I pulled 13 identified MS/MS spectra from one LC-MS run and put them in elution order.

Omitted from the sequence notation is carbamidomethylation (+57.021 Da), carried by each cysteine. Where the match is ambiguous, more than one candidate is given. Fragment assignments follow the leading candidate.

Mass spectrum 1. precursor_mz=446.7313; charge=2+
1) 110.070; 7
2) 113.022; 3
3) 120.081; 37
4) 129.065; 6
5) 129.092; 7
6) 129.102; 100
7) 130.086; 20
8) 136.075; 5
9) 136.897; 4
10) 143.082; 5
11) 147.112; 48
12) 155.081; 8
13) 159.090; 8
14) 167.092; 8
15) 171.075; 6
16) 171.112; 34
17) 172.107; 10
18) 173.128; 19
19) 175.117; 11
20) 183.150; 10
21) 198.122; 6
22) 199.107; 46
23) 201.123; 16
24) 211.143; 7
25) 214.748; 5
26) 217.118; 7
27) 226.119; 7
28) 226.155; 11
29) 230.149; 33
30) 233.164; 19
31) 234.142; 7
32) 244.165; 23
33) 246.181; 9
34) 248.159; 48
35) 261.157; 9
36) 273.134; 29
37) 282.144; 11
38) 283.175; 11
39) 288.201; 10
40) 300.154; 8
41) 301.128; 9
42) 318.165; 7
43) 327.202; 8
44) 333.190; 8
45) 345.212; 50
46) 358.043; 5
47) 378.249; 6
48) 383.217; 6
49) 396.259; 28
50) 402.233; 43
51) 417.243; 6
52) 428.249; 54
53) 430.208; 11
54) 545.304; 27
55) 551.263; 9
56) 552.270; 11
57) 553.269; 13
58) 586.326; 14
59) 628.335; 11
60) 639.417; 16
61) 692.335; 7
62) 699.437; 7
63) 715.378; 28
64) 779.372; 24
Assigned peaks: y4 (545.304); y6 (779.372); a2 (173.128); b2 (201.123); y5-CH4SO (628.335); y1 (175.117); y2 (288.201); y5 (692.335); y3 (417.243)
Best hit: LSM[Oxidation]QELR (90%)
Bond coverage: 6 of 6
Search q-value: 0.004

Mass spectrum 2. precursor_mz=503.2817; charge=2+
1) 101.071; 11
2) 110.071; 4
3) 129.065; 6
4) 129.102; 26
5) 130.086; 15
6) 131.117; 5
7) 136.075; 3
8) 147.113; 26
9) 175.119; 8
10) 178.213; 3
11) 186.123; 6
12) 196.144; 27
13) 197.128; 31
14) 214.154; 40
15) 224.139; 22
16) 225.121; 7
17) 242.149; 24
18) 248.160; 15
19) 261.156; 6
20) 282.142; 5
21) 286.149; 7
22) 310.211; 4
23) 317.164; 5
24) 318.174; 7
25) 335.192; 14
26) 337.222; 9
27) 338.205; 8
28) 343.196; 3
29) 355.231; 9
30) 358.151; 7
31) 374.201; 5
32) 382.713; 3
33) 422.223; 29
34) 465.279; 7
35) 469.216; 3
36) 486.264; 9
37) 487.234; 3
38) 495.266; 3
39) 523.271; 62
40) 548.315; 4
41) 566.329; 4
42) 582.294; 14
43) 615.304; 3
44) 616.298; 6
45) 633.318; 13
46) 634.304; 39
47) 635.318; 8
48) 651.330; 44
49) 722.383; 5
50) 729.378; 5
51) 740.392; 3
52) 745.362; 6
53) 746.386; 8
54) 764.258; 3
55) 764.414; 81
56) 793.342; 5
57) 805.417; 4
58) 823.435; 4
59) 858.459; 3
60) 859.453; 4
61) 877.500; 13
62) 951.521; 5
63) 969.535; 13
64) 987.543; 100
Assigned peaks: y7 (764.414); y5 (523.271); y6 (651.330); a2 (214.154); y6-NH3 (634.304); y4 (422.223); y1 (147.113); y1-H2O (129.102); b2 (242.149); b2-H2O (224.139); y1-NH3 (130.086); y2 (248.160); y3 (335.192); y6-H2O (633.318); y8 (877.500); a1 (101.071); b3 (355.231); b3-H2O (337.222); b3-NH3 (338.205); b2-NH3 (225.121); b4-H2O (465.279); y6-H2O^2 (317.164); y7-NH3^2 (374.201); b5-H2O (566.329); b8 (859.453); int(LQT) (343.196); b7-H2O (740.392); y7^2 (382.713)
Best hit: QLLQTSSTK (99%)
Bond coverage: 8 of 8
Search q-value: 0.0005

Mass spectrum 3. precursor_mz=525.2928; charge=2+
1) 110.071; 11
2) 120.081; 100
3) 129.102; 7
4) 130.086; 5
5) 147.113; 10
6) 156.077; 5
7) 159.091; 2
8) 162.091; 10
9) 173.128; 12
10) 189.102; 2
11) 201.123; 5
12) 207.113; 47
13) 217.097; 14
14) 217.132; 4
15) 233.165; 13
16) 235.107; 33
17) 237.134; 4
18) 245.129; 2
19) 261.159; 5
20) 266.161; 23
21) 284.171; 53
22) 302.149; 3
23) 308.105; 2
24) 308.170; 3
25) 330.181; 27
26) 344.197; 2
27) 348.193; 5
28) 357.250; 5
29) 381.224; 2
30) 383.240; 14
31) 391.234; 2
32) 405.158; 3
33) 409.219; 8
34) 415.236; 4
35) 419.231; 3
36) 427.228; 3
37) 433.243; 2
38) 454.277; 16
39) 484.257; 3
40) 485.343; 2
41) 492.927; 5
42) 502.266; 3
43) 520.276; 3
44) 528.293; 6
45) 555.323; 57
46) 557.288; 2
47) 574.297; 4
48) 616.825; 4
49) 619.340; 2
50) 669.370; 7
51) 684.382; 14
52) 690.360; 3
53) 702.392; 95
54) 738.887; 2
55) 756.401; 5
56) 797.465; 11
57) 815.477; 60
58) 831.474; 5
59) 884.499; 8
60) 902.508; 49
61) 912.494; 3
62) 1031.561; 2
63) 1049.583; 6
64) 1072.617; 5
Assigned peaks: F immonium (120.081); y6 (702.392); y7 (815.477); y5 (555.323); y2 (284.171); y8 (902.508); a2 (207.113); b2 (235.107); b3-H2O (330.181); y2-H2O (266.161); y4 (454.277); y3 (383.240); y6-H2O (684.382); b2-H2O (217.097); int(LF-CO) (233.165); int(SL-CO) (173.128); H immonium (110.071); y7-H2O (797.465); y1 (147.113); int(TAVH) (409.219); y8-H2O (884.499); y1-H2O (129.102); parent (1049.583); b3 (348.193); int(SL) (201.123); y1-NH3 (130.086); int(LF) (261.159); int(VH) (237.134); int(FTAV) (419.231); int(AVH) (308.170); int(LFTA) (433.243)
Best hit: FSLFTAVHK (99%)
Bond coverage: 8 of 8
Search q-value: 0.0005

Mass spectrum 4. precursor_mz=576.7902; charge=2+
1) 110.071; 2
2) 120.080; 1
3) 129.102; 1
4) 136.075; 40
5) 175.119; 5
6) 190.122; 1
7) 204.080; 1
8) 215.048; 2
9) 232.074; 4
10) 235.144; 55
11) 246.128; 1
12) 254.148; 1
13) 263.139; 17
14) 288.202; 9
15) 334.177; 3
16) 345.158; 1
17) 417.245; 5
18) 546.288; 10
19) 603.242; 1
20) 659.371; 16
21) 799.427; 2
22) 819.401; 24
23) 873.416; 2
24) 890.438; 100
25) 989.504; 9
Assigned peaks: y7 (890.438); a2 (235.144); Y immonium (136.075); y6 (819.401); b2 (263.139); y5 (659.371); y4 (546.288); y8 (989.504); y2 (288.202); y1 (175.119); y3 (417.245); int(AC) (232.074); b3 (334.177); y7-NH3 (873.416); int(ACL) (345.158); int(AC-CO) (204.080)
Best hit: YVACLEELR (99%)
Bond coverage: 8 of 8
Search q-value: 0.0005

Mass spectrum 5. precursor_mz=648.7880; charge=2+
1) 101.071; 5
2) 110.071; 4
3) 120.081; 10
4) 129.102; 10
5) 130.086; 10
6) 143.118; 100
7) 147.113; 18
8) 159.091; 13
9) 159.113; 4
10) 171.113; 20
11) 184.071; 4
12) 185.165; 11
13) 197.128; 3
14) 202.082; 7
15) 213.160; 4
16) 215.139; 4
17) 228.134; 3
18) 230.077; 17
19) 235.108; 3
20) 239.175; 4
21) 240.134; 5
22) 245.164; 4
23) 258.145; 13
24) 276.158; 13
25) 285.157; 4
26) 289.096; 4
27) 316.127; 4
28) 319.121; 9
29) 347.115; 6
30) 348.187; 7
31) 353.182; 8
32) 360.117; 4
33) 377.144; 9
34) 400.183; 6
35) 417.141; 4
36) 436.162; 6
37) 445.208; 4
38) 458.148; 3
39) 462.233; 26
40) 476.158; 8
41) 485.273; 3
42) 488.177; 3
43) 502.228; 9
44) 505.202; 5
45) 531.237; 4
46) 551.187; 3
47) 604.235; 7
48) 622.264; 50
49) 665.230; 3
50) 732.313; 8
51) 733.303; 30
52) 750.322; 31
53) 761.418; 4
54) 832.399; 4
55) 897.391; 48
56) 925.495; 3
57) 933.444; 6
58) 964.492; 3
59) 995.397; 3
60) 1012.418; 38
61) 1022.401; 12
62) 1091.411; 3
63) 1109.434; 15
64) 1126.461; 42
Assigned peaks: a2 (143.118); y4 (622.264); y6 (897.391); y8 (1126.461); y7 (1012.418); y5 (750.322); y5-NH3 (733.303); y3 (462.233); b2 (171.113); y1 (147.113); int(ND) (230.077); y8-NH3 (1109.434); W immonium (159.091); y2-H2O (258.145); y2 (276.158); F immonium (120.081); y1-H2O (129.102); y1-NH3 (130.086); int(NDF) (377.144); int(CW-CO) (319.121); y5-H2O (732.313); int(CWE) (476.158); int(ND-CO) (202.082); int(FQC) (436.162); int(CW) (347.115); b4 (400.183); int(NDFQ) (505.202); Q immonium (101.071); b3 (285.157); y3-NH3 (445.208); int(QC) (289.096); int(WE) (316.127); int(DFQC) (551.187); y7-NH3 (995.397); int(LN) (228.134); int(CWE-H2O) (458.148)
Best hit: GLNDFQCWEK (99%)
Bond coverage: 8 of 9
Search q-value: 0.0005

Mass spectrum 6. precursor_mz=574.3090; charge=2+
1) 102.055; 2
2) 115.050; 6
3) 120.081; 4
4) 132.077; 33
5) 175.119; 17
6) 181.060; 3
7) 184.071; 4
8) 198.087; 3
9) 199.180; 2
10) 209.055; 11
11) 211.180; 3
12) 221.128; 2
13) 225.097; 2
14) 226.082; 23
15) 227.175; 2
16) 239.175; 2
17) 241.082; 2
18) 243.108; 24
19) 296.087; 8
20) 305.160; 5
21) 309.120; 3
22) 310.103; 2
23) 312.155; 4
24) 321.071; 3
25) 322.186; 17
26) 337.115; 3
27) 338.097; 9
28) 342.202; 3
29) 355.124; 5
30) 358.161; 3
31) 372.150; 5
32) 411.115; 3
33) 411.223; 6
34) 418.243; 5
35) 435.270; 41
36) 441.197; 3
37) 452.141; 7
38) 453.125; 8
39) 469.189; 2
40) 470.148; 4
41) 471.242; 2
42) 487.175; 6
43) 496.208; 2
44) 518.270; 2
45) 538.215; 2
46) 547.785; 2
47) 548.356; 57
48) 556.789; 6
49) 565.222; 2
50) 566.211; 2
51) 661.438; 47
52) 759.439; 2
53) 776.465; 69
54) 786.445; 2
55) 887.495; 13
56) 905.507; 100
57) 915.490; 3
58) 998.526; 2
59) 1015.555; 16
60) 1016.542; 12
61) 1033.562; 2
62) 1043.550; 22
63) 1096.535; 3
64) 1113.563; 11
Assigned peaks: y7 (905.507); y6 (776.465); y4 (548.356); y5 (661.438); y3 (435.270); b2 (243.108); b2-NH3 (226.082); y2 (322.186); y1 (175.119); y8-H2O (1015.555); y7-H2O (887.495); y8-NH3 (1016.542); b4 (487.175); b3 (372.150); y2-NH3 (305.160); y3-NH3 (418.243); b3-NH3 (355.124); b4-NH3 (470.148); F immonium (120.081); int(EDI) (358.161); int(DII) (342.202); y8 (1033.562); E immonium (102.055); int(EDII) (471.242); int(II) (227.175); y6-NH3 (759.439); int(II-CO) (199.180); b2-H2O (225.097)
Best hit: NQEDIILFR (99%)
Bond coverage: 8 of 8
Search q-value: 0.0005

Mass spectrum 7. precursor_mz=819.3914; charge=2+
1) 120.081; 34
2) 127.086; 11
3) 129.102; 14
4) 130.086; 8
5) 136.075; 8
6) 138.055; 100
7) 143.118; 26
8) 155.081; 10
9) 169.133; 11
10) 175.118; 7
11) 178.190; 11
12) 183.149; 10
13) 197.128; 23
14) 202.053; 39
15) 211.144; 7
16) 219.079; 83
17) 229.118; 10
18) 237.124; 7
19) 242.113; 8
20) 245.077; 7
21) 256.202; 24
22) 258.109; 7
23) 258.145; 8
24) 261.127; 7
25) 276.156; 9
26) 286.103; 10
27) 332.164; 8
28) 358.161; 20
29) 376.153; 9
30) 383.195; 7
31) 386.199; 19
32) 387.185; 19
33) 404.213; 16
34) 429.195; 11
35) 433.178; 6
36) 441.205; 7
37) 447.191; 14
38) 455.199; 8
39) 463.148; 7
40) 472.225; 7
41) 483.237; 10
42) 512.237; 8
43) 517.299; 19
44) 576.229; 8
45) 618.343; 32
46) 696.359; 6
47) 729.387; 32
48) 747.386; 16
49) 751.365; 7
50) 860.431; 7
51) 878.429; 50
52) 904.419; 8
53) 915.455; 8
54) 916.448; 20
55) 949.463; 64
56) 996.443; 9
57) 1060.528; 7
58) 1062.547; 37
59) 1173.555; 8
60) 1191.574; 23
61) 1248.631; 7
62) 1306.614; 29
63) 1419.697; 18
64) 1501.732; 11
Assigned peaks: b2 (219.079); y8 (949.463); y7 (878.429); y9 (1062.547); y5 (618.343); y11 (1306.614); int(LDE) (358.161); y4 (517.299); y3-NH3 (387.185); y3-H2O (386.199); y12 (1419.697); y6 (747.386); y3 (404.213); b4 (447.191); y1-H2O (129.102); int(DELA) (429.195); int(LD) (229.118); b2-CH4SO (155.081); y2 (276.156); int(M[Oxidation]LD) (376.153); b3 (332.164); b5-CH4SO (512.237); y2-H2O (258.145); y1-NH3 (130.086); b5 (576.229); int(DE) (245.077); int(QE) (258.109); int(M[Oxidation]L) (261.127)
Best hit: AM[Oxidation]LDELAMETLQEK (99%)
Bond coverage: 11 of 13
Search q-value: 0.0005

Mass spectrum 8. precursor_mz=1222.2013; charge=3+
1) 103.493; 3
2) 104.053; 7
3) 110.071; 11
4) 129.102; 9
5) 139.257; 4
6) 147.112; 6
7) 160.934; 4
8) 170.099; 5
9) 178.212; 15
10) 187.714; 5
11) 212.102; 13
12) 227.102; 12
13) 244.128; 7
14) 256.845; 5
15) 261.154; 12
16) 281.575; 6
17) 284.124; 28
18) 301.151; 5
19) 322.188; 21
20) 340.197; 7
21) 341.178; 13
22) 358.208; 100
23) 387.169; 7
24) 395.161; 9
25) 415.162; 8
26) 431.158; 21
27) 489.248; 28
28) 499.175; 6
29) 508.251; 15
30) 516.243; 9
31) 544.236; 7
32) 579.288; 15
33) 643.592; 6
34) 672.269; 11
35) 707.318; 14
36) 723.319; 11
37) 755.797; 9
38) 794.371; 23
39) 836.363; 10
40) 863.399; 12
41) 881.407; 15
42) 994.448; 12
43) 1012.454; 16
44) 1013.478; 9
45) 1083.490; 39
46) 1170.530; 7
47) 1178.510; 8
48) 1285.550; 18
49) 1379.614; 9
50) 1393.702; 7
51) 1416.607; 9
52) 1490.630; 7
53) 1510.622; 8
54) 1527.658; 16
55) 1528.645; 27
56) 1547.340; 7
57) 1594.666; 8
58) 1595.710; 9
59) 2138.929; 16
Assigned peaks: y3 (358.208); b11 (1083.490); int(PEG) (284.124); y4 (489.248); b8 (794.371); int(PEGM[Oxidation]) (431.158); b3 (322.188); b13 (1285.550); b10 (1012.454); b15 (1527.658); b9 (881.407); b5 (508.251); b6 (579.288); y6 (707.318); y3-NH3 (341.178); int(PN) (212.102); b10-H2O (994.448); b9-H2O (863.399); y2 (261.154); int(PE) (227.102); H immonium (110.071); y7 (836.363); y1-H2O (129.102); y10 (1178.510); b15-NH3 (1510.622); y3-H2O (340.197); y13-NH3 (1490.630); b12 (1170.530); y2-NH3 (244.128); M immonium (104.053); y1 (147.112)
Best hit: ALHGEATNSMASDNQPEGM[Oxidation]ISESLDNLESMMPNK (99%)
Bond coverage: 17 of 33
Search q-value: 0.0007

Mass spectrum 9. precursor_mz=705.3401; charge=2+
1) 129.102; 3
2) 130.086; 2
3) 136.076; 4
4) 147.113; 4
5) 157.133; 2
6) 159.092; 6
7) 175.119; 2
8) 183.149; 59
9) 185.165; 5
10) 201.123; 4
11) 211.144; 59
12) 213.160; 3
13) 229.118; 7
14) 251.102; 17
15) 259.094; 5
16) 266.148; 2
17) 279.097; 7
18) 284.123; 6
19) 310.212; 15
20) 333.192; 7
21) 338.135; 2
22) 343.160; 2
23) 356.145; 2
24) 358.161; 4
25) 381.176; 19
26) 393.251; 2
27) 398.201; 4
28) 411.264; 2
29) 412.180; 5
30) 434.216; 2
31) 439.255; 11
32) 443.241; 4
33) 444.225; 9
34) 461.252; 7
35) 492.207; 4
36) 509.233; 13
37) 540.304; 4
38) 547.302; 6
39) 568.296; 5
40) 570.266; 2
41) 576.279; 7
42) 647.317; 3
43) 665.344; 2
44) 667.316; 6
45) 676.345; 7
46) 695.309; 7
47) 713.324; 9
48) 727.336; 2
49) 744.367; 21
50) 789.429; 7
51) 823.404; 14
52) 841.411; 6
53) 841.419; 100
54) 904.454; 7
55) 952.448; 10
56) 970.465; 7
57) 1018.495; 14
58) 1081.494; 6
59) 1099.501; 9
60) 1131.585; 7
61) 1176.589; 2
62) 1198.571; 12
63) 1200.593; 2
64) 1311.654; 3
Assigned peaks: a2 (251.102); y8 (1018.495); y6 (789.429); b2 (279.097); y5 (676.345); y9 (1131.585); y7 (904.454); y4 (547.302); Y immonium (136.076); y3 (434.216); y1 (175.119)
Best hit: DYLNDLELCVR (90%)
Bond coverage: 8 of 10
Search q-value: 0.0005

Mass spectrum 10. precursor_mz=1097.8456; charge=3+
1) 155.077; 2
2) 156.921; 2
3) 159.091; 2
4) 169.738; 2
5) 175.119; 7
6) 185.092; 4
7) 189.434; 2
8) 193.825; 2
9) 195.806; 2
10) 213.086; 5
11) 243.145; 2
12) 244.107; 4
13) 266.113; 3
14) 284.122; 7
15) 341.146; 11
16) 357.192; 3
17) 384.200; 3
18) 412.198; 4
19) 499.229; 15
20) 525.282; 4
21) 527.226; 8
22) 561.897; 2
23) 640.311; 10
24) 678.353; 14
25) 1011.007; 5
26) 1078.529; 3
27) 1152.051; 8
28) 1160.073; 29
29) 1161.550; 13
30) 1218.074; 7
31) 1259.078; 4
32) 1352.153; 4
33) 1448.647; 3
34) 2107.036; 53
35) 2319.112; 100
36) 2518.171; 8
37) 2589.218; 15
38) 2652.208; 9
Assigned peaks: y21 (2319.112); y19 (2107.036); y21^2 (1160.073); a5 (499.229); y5 (678.353); b4 (341.146); b6 (640.311); y24 (2652.208); b5 (527.226); b3 (284.122); y1 (175.119); b2 (213.086); a2 (185.092); int(PAGW) (412.198); int(GW) (244.107); int(PAGWL) (525.282); int(GWL) (357.192); y8 (1078.529); b3-H2O (266.113); W immonium (159.091)
Best hit: DPAGWLAM[Oxidation]DPDSGQVTAVGTLDREDEQFVR (90%)
Bond coverage: 10 of 29
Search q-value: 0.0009

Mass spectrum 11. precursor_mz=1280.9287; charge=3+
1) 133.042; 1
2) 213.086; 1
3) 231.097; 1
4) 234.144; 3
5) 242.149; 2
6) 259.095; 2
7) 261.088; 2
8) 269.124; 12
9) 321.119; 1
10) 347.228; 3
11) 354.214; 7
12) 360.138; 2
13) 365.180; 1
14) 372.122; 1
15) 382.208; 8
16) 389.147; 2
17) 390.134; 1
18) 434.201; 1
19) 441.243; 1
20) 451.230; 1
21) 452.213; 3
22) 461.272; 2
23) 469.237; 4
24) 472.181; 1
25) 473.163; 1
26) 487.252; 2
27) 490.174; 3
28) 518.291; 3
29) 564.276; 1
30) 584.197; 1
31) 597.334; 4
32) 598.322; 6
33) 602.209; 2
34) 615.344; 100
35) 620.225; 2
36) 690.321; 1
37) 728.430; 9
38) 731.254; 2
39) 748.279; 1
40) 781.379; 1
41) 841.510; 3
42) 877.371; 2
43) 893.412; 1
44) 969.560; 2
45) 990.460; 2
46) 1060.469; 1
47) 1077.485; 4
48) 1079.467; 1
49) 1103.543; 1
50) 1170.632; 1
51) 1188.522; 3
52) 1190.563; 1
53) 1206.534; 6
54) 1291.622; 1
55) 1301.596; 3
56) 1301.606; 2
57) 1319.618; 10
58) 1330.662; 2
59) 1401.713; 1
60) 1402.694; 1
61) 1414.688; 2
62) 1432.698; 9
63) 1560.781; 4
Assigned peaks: y6 (615.344); int(PGN) (269.124); b13 (1319.618); y7 (728.430); b14 (1432.698); int(IPGN) (382.208); b12 (1206.534); y6-NH3 (598.322); int(PGNLS) (469.237); y6-H2O (597.334); y5 (518.291); y2 (234.144); b12-H2O (1188.522); y8 (841.510); y3 (347.228); b13-H2O (1301.606); int(ME) (261.088); y13 (1330.662); b14-H2O (1414.688); int(QME) (389.147); y4 (461.272); int(ETE) (360.138); int(QL) (242.149); y10 (969.560); int(ET) (231.097); b11-H2O (1060.469); y14 (1401.713); int(EEM-H2O) (372.122); b5 (564.276); y12 (1170.632); int(ET-H2O) (213.086); C(cam) immonium (133.042); b7-H2O (690.321); a13 (1291.622); int(EEM) (390.134)
Best hit: ELSPHSGPSGEQLIQMETEEMEACSNGALIPGNLSK (90%)
Bond coverage: 15 of 35
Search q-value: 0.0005

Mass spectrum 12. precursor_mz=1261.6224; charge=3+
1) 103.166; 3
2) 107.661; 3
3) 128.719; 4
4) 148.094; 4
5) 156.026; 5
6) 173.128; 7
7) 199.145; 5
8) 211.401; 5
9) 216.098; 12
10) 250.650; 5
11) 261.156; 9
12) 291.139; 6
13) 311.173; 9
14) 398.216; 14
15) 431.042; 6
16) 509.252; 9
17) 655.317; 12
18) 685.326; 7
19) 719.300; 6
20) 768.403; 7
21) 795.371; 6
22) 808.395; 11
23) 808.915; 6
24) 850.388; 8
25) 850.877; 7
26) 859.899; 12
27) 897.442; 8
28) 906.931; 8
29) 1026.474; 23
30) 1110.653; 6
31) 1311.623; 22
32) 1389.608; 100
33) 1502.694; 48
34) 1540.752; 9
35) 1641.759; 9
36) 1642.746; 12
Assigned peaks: y8 (1026.474); y11 (1311.623); y3 (398.216); y5 (655.317); b3 (216.098); y2 (261.156); y14 (1641.759); b4-H2O (311.173); y4-NH3 (509.252); b16-H2O^2 (906.931); y7 (897.442); b15-H2O^2 (850.388); y6 (768.403); b15-NH3^2 (850.877)
Best hit: GASIPFQFRPENEEDILVVTTQGEVEEIEQHNK (90%)
Bond coverage: 9 of 32
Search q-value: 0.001

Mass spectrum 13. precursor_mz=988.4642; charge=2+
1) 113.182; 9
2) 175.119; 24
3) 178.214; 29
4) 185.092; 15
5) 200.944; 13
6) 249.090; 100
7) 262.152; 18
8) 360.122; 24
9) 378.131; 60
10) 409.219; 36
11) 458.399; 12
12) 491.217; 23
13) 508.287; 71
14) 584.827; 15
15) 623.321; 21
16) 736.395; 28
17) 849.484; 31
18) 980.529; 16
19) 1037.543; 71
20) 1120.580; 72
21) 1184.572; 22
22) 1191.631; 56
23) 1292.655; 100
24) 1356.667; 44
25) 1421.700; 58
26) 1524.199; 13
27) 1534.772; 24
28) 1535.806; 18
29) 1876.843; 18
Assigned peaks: b2 (249.090); y10-CH4SO (1120.580); y4 (508.287); y9 (1037.543); b3 (378.131); y13-CH4SO (1421.700); y12 (1356.667); y3 (409.219); y7 (849.484); y6 (736.395); y1 (175.119); b3-H2O (360.122); b4 (491.217); y10 (1184.572); y5 (623.321); y2 (262.152); y8 (980.529); b2-CH4SO (185.092)
Best hit: M[Oxidation]TELETAM[Oxidation]GMIIDVFSR (99%)
Bond coverage: 14 of 16
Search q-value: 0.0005

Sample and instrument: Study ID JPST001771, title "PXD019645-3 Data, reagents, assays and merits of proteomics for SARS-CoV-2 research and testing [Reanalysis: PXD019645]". Sample details: material: cells. Digestion was done with trypsin. Acquisition was done on Orbitrap Fusion Lumos.